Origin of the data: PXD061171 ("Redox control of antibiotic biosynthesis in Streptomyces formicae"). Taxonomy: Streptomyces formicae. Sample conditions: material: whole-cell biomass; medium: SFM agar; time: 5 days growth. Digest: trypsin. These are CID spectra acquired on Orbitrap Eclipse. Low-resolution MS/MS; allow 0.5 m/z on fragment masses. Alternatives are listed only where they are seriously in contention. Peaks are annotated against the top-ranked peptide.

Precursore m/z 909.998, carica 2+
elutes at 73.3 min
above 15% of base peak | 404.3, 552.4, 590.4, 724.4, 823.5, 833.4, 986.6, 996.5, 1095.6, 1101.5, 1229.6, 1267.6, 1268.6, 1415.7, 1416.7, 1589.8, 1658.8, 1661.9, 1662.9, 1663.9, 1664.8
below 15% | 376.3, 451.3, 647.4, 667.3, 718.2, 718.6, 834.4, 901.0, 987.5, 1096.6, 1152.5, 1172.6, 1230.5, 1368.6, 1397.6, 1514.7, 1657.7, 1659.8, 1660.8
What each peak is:
y1	451.3
y2	552.4
y3	667.3
y4	724.4
y5	823.5
y6	986.6
y7	1101.5
y8	1172.6
y9	1229.6
y10	1415.7
b1	404.3
b2	590.4
b3	647.4
b4	718.2
b5	833.4
b6	996.5
b7	1095.6
b8	1152.5
b9	1267.6
b10	1368.6
y10-H2O	1397.6
a1	376.3
precursor-H2O++	901.0
b5 M+1	834.4
y6 M+1	987.5
b7 M+1	1096.6
y9 M+1	1230.5
b9 M+1	1268.6
y10 M+1	1416.7
Peptide: (+304.21)-VWGADYVGDTK(+304.21)
Certainty: secure
Runners-up: -
PTMs: a TMTpro tag on the N-terminus and a TMTpro tag on K11 | Molecular formula: C71[13C]14H129N15[15N]4O24 | Explained intensity: 76% | Residues whose order the peaks leave open: none